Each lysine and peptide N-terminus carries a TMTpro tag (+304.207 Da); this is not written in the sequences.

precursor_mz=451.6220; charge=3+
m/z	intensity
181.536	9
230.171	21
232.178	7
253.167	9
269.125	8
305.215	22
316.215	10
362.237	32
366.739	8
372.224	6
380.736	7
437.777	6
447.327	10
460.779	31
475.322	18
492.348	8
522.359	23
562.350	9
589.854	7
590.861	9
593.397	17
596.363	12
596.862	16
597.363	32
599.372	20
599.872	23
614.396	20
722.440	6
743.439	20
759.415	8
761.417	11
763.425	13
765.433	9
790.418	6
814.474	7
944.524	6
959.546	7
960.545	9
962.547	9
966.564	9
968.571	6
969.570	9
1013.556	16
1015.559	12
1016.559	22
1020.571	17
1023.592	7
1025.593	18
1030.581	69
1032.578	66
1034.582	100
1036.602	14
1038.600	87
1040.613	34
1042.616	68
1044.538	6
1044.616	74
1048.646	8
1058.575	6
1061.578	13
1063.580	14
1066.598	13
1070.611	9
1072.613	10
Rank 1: GIREAAK (prob. 0.98)
Modifications: only the fixed ones
Chemical formula: C47[13C]14H107N13[15N]4O16
Theoretical neutral mass: 1351.8433 Da
Precursor mass error: +0.7 ppm
Intensity explained: 17%
Cleavages seen: 5 of 6
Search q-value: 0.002
Organism: Mus musculus
Neutral mass: 1351.844 Da
Labelled peaks: y2-NH3 2+ 253.167 | cleaved tag 305.215 | b3 2+ 316.215 | b1 362.237 | b4-NH3 2+ 372.224 | b4 2+ 380.736 | a2 447.327 | b2 475.322 | y2 522.359 | y3 593.397 | b3-NH3 614.396 | y4 722.440 | b4-NH3 743.439 | b5-NH3 814.474

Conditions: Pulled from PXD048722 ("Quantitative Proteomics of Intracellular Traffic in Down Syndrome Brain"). The sample was prepared from Mus musculus. Recorded for this sample: strain: Ts65Dn x B6C3F1 offspring; material: cerebral cortex synaptic fraction; extract: Triton-insoluble synaptic fraction. Proteins were digested with trypsin. MS/MS acquired on Orbitrap Fusion.